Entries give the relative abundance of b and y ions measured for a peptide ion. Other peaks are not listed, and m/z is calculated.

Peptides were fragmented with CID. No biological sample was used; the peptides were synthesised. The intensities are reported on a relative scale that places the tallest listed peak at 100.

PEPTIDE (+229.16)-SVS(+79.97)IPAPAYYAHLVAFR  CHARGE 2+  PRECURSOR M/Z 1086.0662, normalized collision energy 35
317.202; 5 = b1 / 393.224; 3 = y3 / 416.271; 11 = b2 / 492.293; 3 = y4 / 570.303; 14 = y9++ / 583.269; 2 = b3
605.377; 4 = y5 / 605.822; 3 = y10++ / 654.348; 6 = y11++ / 696.353; 3 = b4 / 738.393; 5 = y13++ / 742.436; 6 = y6
783.881; 3 = b12++ / 794.935; 2 = y14++ / 813.473; 4 = y7 / 840.423; 4 = b13++ / 864.443; 20 = b6 / 878.435; 2 = y15++
889.958; 2 = b14++ / 925.476; 3 = b15++ / 927.969; 4 = y16++ / 961.496; 4 = b7 / 976.536; 7 = y8 / 999.010; 5 = b16++
1032.533; 18 = b8 / 1139.600; 6 = y9 / 1195.596; 3 = b9 / 1307.690; 35 = y11 / 1358.660; 4 = b10 / 1378.727; 4 = y12
1429.697; 2 = b11 / 1475.779; 100 = y13 / 1566.755; 2 = b12 / 1588.863; 16 = y14 / 1679.840; 1 = b13 / 1755.862; 1 = y15
1778.908; 3 = b14 / 1849.945; 1 = b15 / 1854.930; 1 = y16 / 1997.014; 2 = b16

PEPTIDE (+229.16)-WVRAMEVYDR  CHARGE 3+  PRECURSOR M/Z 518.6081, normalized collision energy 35
175.119; 11 = y1 / 336.213; 4 = b3++ / 416.250; 4 = b1 / 437.252; 2 = b5++ / 453.209; 5 = y3 / 501.773; 17 = b6++
551.307; 8 = b7++ / 552.278; 10 = y4 / 569.787; 2 = y9++ / 632.839; 10 = b8++ / 681.320; 6 = y5 / 690.353; 100 = b9++
812.361; 2 = y6 / 883.398; 3 = y7

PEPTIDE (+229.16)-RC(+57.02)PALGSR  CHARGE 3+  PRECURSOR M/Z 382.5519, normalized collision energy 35
131.579; 6 = y2++ / 175.119; 45 = y1 / 193.639; 32 = b1++ / 216.632; 3 = y4++ / 252.150; 14 = y5++ / 262.151; 6 = y2
273.655; 55 = b2++ / 300.677; 12 = y6++ / 319.172; 83 = y3 / 322.181; 11 = b3++ / 357.700; 42 = b4++ / 386.271; 14 = b1
414.242; 24 = b5++ / 432.257; 100 = y4 / 442.752; 50 = b6++ / 486.268; 83 = b7++ / 503.294; 24 = y5 / 600.346; 79 = y6
643.355; 5 = b3 / 714.392; 2 = b4 / 760.377; 12 = y7

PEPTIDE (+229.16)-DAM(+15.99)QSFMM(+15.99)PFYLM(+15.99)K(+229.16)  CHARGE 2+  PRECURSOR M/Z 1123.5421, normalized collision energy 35
345.197; 14 = b1 / 376.276; 19 = y1 / 416.234; 12 = b2 / 523.311; 14 = y2 / 563.270; 7 = b3 / 636.395; 17 = y3
691.328; 21 = b4 / 778.360; 18 = b5 / 799.459; 12 = y4 / 925.429; 19 = b6 / 946.527; 10 = y5 / 951.447; 7 = y13++
1043.580; 100 = y6 / 1056.469; 20 = b7 / 1203.505; 43 = b8 / 1300.557; 3 = b9 / 1321.656; 11 = y8 / 1447.626; 8 = b10
1468.724; 6 = y9 / 1555.756; 16 = y10 / 1610.689; 20 = b11 / 1683.815; 8 = y11 / 1723.773; 17 = b12 / 1830.850; 2 = y12
1870.809; 11 = b13 / 1901.887; 11 = y13

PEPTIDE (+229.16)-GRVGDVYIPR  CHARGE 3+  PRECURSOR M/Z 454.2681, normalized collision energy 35
175.119; 4 = y1 / 222.150; 3 = b2++ / 272.172; 7 = y2 / 300.195; 1 = b4++ / 357.708; 100 = b5++ / 385.256; 7 = y3
407.243; 4 = b6++ / 488.774; 20 = b7++ / 545.316; 16 = b8++ / 548.319; 17 = y4 / 593.843; 5 = b9++ / 647.388; 35 = y5
762.414; 1 = y6 / 819.436; 1 = y7 / 976.541; 2 = b7

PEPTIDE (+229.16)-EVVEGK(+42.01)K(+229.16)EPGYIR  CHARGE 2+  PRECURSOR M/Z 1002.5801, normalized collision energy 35
359.213; 20 = b1 / 451.266; 2 = y3 / 457.263; 2 = b6++ / 458.281; 24 = b2 / 508.288; 2 = y4 / 546.324; 3 = y7++
557.350; 20 = b3 / 605.341; 100 = y5 / 631.377; 2 = y8++ / 635.892; 4 = b7++ / 659.888; 21 = y9++ / 686.392; 37 = b4
700.414; 11 = b8++ / 724.409; 7 = y10++ / 734.383; 10 = y6 / 743.414; 4 = b5 / 748.940; 1 = b9++ / 773.943; 5 = y11++
777.451; 5 = b10++ / 823.477; 37 = y12++ / 858.982; 20 = b11++ / 913.519; 11 = b6 / 915.524; 24 = b12++ / 1091.641; 14 = y7
1261.747; 6 = y8 / 1270.777; 20 = b7 / 1318.768; 44 = y9 / 1399.820; 76 = b8 / 1447.811; 18 = y10 / 1546.879; 13 = y11
1553.894; 2 = b10 / 1645.948; 8 = y12 / 1716.957; 4 = b11 / 1830.041; 11 = b12